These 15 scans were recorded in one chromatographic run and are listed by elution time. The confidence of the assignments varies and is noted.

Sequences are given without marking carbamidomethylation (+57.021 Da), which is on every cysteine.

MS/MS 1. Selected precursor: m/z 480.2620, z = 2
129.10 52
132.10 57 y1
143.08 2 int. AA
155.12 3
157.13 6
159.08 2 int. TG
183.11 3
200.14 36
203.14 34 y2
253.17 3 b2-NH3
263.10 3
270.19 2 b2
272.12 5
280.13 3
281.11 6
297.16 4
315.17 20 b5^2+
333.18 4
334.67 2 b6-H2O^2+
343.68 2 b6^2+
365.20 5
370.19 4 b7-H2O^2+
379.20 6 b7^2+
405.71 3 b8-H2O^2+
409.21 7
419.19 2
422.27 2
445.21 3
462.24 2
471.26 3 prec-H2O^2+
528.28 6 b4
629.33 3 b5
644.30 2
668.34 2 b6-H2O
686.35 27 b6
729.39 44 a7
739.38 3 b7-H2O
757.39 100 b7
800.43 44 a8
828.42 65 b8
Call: LREETGAAL
Chance of being right: 95%
Also possible: -

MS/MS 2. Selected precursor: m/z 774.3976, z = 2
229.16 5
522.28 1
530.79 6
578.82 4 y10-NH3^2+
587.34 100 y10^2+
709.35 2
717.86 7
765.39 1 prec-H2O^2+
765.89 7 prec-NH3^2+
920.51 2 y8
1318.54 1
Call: CVDPRHRQGPVNL
Chance of being right: 60%
Also possible: -

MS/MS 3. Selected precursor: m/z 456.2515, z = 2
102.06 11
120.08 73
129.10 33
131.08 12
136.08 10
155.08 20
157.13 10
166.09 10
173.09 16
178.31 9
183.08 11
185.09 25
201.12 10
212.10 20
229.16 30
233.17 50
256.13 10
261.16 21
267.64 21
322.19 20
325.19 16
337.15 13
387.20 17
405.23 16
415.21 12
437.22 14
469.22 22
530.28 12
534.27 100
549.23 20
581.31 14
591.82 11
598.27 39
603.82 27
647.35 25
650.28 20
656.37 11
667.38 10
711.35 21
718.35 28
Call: unknown

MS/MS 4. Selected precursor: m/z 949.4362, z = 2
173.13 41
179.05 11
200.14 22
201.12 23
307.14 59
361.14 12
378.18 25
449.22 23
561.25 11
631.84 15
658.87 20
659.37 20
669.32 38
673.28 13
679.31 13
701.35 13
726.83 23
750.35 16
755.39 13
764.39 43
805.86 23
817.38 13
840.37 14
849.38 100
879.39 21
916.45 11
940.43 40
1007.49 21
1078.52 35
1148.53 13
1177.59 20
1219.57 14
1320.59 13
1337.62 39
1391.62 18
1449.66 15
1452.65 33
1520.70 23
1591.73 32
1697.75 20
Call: no reliable match

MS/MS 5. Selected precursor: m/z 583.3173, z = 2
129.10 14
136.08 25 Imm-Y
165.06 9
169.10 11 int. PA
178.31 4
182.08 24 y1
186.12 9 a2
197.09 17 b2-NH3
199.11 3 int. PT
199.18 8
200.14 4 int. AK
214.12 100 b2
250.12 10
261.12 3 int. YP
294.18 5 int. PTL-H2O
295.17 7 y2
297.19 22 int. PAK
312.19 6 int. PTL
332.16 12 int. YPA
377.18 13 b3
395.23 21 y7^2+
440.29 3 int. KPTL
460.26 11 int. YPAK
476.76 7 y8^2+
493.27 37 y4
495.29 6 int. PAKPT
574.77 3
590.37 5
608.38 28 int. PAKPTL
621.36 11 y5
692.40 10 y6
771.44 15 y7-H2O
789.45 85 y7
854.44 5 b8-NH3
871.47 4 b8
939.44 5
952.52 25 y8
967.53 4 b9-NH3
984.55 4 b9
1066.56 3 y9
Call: VNYPAKPTLY
Chance of being right: 99%
Also possible: -

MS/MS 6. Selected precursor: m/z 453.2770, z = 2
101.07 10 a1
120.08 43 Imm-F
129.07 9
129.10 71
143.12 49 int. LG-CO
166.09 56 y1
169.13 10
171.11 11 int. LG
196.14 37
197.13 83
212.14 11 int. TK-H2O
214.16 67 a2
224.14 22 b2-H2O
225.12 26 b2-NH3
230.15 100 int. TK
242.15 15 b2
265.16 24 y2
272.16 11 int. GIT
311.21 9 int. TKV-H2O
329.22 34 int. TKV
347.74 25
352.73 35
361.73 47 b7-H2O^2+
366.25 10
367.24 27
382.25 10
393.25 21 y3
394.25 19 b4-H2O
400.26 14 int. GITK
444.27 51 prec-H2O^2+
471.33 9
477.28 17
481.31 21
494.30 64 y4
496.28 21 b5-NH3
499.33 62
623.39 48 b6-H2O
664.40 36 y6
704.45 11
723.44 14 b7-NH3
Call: QLGITKVF
Chance of being right: 90%
Also possible: -

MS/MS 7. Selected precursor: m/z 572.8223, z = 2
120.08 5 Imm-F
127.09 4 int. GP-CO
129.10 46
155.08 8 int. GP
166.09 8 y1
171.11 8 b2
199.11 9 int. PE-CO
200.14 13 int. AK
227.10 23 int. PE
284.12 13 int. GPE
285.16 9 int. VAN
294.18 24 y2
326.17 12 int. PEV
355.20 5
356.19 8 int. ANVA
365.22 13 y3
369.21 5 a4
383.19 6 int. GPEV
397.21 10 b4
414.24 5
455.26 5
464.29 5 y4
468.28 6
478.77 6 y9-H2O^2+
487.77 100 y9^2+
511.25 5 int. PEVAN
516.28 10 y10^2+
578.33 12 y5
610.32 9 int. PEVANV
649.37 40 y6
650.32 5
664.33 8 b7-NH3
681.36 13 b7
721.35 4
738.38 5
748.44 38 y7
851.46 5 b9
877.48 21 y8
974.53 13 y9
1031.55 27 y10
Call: LGPEVANVAKF
Chance of being right: 90%
Also possible: -

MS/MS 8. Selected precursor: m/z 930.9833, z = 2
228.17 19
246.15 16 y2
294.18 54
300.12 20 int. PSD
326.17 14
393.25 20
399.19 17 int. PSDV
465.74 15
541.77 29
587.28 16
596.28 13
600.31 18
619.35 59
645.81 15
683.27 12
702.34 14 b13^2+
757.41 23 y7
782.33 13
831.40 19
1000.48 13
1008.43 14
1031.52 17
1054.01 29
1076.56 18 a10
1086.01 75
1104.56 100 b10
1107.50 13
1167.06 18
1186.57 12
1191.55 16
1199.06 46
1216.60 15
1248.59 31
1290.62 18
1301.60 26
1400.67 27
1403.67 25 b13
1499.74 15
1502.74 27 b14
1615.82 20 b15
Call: TTSTIDRESLPSDVINL
Chance of being right: 90%
Also possible: -

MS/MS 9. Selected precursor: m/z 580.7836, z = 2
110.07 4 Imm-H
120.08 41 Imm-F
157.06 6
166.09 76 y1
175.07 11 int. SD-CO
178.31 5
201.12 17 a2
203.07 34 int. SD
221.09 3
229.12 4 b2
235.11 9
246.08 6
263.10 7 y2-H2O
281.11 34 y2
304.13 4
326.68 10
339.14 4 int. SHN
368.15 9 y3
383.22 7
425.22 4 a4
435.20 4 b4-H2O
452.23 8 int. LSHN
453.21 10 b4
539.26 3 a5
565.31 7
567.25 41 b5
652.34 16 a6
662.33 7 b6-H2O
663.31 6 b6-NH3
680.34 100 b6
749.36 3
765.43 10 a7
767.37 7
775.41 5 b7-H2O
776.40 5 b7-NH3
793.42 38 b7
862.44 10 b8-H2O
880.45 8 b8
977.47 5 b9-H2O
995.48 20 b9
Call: DLSHNLISDF
Chance of being right: 99%
Also possible: -

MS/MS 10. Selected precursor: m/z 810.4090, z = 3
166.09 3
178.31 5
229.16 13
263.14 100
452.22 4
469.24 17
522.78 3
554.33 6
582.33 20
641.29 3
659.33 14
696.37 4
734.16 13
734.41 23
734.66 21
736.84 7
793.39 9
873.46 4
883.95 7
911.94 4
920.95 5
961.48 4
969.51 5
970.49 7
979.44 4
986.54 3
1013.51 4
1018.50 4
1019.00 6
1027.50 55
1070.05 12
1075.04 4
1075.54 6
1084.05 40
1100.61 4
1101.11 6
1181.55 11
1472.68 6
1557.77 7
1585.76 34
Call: no reliable match

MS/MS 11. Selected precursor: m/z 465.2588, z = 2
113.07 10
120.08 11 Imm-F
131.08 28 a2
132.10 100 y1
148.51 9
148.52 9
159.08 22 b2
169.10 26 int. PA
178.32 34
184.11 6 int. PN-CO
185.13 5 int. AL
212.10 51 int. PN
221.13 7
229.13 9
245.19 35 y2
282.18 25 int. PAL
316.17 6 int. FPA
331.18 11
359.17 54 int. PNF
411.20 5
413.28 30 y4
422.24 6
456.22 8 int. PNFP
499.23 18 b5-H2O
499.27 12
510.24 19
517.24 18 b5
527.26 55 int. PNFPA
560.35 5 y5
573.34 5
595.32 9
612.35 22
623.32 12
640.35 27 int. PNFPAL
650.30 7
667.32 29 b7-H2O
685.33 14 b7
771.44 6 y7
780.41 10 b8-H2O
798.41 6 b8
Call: GTPNFPALL
Chance of being right: 90%
Also possible: -

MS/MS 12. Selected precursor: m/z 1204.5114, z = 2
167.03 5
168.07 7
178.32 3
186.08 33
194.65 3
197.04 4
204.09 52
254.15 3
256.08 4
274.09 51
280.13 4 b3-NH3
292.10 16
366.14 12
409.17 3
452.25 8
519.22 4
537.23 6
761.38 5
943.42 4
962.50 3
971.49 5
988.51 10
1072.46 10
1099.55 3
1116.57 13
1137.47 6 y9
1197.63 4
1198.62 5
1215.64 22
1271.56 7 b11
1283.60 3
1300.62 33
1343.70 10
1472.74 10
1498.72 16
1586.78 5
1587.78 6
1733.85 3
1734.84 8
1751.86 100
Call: AQPKAEDDTWEPDVNECAFW
Chance of being right: 25%
Also possible: -

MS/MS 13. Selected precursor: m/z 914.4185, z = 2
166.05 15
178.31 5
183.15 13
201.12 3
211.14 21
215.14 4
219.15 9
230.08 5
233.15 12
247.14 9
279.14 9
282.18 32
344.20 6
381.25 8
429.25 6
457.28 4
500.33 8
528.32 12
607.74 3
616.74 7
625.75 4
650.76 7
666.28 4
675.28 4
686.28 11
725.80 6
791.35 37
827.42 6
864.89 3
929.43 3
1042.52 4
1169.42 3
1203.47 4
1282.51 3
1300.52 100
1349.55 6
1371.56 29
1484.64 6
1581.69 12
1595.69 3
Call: no reliable match

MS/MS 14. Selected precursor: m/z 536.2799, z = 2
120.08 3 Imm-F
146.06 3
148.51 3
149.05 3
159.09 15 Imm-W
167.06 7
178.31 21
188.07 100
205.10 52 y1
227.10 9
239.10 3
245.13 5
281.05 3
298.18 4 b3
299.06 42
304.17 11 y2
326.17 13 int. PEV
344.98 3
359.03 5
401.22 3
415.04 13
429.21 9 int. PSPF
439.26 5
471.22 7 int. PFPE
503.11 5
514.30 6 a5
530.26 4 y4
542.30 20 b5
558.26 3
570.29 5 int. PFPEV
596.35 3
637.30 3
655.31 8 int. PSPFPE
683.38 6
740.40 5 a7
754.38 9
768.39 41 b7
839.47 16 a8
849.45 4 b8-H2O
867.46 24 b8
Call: IPSPFPEVW
Chance of being right: 80%
Also possible: -

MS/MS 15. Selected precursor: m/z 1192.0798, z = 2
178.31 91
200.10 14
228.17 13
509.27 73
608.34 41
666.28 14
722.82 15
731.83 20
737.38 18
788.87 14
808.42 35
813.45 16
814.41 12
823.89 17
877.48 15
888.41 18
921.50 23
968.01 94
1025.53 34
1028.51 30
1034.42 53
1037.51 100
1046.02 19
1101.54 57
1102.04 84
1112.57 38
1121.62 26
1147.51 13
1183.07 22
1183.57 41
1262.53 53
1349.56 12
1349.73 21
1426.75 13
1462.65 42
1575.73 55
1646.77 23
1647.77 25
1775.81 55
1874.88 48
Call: unassigned

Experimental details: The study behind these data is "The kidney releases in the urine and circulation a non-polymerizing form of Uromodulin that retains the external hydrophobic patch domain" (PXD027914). The sample was prepared from Homo sapiens. Recorded for this sample: method: Orbitrap Fusion Lumos, chymotrypsin digest, EThcD. Cleaved with chymotrypsin. The fragments were produced by HCD.